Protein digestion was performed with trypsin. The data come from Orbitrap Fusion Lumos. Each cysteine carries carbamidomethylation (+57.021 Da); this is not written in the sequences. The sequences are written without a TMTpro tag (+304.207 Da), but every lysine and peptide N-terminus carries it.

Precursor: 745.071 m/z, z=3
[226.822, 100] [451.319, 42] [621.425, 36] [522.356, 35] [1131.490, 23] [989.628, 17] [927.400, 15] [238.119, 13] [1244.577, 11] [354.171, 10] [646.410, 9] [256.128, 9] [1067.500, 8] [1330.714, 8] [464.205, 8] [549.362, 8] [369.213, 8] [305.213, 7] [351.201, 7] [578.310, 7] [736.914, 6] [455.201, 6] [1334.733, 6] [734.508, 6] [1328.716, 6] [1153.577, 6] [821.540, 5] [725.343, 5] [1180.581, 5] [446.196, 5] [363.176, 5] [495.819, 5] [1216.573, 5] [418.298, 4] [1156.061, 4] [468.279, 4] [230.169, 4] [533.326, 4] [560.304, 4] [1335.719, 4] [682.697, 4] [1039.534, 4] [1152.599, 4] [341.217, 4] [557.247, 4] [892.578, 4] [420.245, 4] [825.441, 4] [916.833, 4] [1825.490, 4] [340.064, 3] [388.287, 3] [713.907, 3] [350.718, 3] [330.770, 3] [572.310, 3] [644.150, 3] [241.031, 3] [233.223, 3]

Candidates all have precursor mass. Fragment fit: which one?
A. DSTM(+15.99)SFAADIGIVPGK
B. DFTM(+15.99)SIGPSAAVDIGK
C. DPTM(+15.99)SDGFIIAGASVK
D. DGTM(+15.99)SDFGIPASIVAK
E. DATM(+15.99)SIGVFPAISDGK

Candidate D.

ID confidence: 0.99
Assigned peaks: {"451.319": "y1 +K", "522.356": "y2 +A", "621.425": "y3 +V", "734.508": "y4 +I", "821.540": "y5 +S", "892.578": "y6 +A", "989.628": "y7 +P", "420.245": "b1 +D", "578.310": "b3 +GT", "725.343": "b4 +M(+15.99)", "927.400": "b6 +SD", "1131.490": "b8 +FG", "1244.577": "b9 +I", "560.304": "b3-H2O", "1067.500": "b8-CH4SO", "1180.581": "b9-CH4SO", "238.119": "internal-PAS-H2O", "256.128": "internal-PAS", "369.213": "internal-IPAS", "468.279": "internal-PASIV", "305.213": "whole tag"}